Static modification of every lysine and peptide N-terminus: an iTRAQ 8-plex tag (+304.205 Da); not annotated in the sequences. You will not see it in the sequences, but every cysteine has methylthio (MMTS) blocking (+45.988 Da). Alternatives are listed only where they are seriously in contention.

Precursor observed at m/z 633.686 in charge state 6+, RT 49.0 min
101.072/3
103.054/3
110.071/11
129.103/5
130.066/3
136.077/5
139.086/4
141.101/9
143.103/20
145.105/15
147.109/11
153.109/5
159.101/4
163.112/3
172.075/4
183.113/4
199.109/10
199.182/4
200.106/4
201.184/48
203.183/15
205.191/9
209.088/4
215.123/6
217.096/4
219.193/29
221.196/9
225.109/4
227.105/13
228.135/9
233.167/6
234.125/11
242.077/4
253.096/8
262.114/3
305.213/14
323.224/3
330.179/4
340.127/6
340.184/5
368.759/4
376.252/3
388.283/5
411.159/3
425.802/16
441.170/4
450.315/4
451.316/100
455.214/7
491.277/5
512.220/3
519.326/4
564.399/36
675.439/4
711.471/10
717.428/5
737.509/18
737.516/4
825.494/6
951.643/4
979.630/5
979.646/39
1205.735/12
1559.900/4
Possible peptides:
#1 KIEPELDGSAQVTSHDASTNGLINFIK: probable, 90%
Formula: C146[13C]21H274N43[15N]3O53
From protein: Glucose-6-phosphate isomerase (GPI, P06744)
Measured neutral mass: 3796.072 Da
Explained peaks:
451.316,y1
564.399,y2
711.471,y3
737.516,b1
425.802,b2 2+
979.646,b3
1205.735,b5
717.428,b7 2+
1559.900,b9-H2O
951.643,a3
340.127,int(SHD)
340.184,int(IEP)
411.159,int(SHDA)
441.170,int(TSHD)
455.214,int(PELD)
101.072,Q immonium
110.071,H immonium
305.213,cleaved tag

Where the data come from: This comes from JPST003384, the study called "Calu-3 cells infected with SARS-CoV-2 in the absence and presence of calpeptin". Sample origin: Homo sapiens. The sample: strain: Calu-3; material: cells. Digested with trypsin. Measurements were performed with TripleTOF 5600 as the instrument.